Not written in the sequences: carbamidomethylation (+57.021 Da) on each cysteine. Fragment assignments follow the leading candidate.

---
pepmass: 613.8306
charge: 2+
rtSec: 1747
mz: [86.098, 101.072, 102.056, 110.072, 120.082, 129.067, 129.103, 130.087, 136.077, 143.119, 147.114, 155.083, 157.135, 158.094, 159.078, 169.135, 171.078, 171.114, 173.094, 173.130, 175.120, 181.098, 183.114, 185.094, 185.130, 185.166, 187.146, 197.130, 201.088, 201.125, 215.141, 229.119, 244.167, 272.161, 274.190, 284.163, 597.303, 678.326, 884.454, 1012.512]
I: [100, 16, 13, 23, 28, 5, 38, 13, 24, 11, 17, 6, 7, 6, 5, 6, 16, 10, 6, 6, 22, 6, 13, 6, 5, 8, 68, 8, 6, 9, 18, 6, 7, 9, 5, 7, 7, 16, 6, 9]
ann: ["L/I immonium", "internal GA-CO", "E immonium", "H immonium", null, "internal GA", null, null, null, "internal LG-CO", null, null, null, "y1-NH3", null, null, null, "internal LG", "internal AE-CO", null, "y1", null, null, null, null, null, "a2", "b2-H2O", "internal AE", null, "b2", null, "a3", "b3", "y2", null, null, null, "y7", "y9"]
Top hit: TLGAAEHCIVR
Estimated confidence: 99%
Could also be: none
PTMs: only the fixed ones
Theoretical neutral mass: 1225.6237 Da
Backbone bonds with an ion: 5 of 10
Protein's organism: Rattus norvegicus

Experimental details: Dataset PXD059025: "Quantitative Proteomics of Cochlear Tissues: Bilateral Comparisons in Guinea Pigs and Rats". The study covers Rattus norvegicus and Cavia porcellus. The sample: run type: fraction series; material: cochlea (whole tissue); health: healthy; extract: SDS-PAGE in-gel trypsin digest; fraction: gel slice 2. Peptides were generated by digestion with trypsin. Instrument: Q Exactive, HCD.